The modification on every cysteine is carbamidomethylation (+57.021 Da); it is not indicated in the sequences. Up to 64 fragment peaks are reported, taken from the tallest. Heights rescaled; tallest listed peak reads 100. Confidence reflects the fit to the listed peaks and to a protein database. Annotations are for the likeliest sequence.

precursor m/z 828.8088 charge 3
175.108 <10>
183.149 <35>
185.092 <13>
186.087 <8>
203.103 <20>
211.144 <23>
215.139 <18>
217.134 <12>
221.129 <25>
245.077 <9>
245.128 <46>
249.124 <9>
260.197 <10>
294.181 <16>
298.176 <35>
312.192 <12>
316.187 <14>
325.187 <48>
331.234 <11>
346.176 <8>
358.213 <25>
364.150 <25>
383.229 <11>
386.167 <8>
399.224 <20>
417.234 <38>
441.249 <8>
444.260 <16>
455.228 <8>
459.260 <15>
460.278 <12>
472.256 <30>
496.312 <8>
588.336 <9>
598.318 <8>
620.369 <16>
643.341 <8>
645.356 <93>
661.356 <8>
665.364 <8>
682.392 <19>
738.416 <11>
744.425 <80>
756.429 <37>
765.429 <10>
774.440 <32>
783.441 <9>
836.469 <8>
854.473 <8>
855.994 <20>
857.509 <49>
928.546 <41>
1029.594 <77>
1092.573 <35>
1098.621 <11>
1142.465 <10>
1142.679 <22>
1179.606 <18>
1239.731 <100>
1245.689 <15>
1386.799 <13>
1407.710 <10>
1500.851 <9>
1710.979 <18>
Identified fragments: y2 +IK (260.197); y3 +A (331.234); y4 +E (460.278); y5 +Q (588.336); y6 +G (645.356); y7 +V (744.425); y8 +I (857.509); y9 +A (928.546); y10 +T (1029.594); y11 +I (1142.679); y12 +P (1239.731); y12^2 (620.369); y13 +F (1386.799); y14 +N (1500.851); y16 +PL (1710.979); y16^2 (855.994); b2 +TT (203.103); b3 +L (316.187); b4 +T (417.234); b6 +PF (661.356); b7 +I (774.440); b10 +PLN (1098.621); b11 +F (1245.689); b2-H2O (185.092); b3-H2O (298.176); b4-H2O (399.224); b6-H2O (643.341); b7-H2O (756.429); a2 (175.108); int. IP-CO (183.149); int. GQ (186.087); int. IP (211.144); int. TL (215.139); int. PF-CO (217.134); int. PF (245.128); int. LTP-H2O (294.181); int. LTP (312.192); int. PLN (325.187); int. TPF (346.176); int. PFI (358.213); int. PITA (383.229); int. GQEA (386.167); int. LTPF (459.260); int. PLNF (472.256); int. PITAI (496.312); int. PFIPLN (682.392)
Interpretation: TTLTPFIPLNFPITAIVGQEAIK
Reliability: 99%
Other contenders: none found
Theoretical neutral mass: 2483.4039 Da; Precursor error: +0.3 ppm; Intensity explained: 83%; Backbone bonds with an ion: 18 of 22; Protein match: Magnesium-chelatase subunit ChlD (chlD, P72772); Residues: 2-24; Taxon: Synechocystis sp.; Residues the ladder does not order: P5-F6, P8-L9, I22-K23

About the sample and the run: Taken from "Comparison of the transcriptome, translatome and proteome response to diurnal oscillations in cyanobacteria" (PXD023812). The sample under study is from Synechocystis sp. PCC 6803 substr. GT-I. Sample details: strain: PCC 6803 substrain GT-I; material: cells; medium: BG-11; setting: turbidostat photobioreactor, artificial day-night light regime, 7% CO2. The protease used was trypsin. MS2 spectra: HCD, acquired on Q Exactive HF.